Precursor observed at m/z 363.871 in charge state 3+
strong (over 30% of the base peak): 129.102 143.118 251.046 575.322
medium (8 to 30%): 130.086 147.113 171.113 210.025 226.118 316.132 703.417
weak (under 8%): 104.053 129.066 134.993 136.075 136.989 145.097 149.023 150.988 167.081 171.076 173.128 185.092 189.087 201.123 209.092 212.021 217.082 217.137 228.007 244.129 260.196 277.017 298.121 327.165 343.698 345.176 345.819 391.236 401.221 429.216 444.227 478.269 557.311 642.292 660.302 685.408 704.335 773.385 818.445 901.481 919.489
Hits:
1. AVTDKPSMIK [very high]
Formula: C47H84N12O15S
Theoretical neutral mass: 1088.5900 Da
Protein: Transketolase (tktA, P73282)
Taxon: Synechocystis sp.
Precursor neutral mass: 1088.591 Da
Residues whose order the peaks leave open: A1-V2
Fragment ions: M immonium 104.053; y1-H2O 129.102; y1-NH3 130.086; a2 143.118; y1 147.113; internal PS-H2O 167.081; b2 171.113; internal VT-CO 173.128; internal PS 185.092; internal TD-CO 189.087; internal VT 201.123; internal TD 217.082; internal DK 244.129; y2 260.196; internal PSM-H2O 298.121; internal PSM 316.132; internal TDK-H2O 327.165; y6-NH3++ 343.698; internal TDK 345.176; y3 391.236; internal PSMI 429.216; internal KPSM 444.227; y4 478.269; y5-H2O 557.311; y5 575.322; y6-H2O 685.408; y6 703.417; y7 818.445; y8-H2O 901.481; y8 919.489

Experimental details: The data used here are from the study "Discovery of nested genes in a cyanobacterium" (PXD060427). The material is from Synechocystis sp. PCC 6803. Sample details: strain: PCC 6803 wild type; material: cells; genotype: wild type carrying rhamnose-inducible FLAG-tagged protein plasmid; medium: CD medium, high-density cultivation; time: 24 h after rhamnose induction; extract: anti-FLAG co-immunoprecipitation eluate. Digestion of the proteins employed trypsin. The instrument in this experiment was Q Exactive HF. Fragment peaks have been charge-reduced to 1+ wherever their charge could be determined.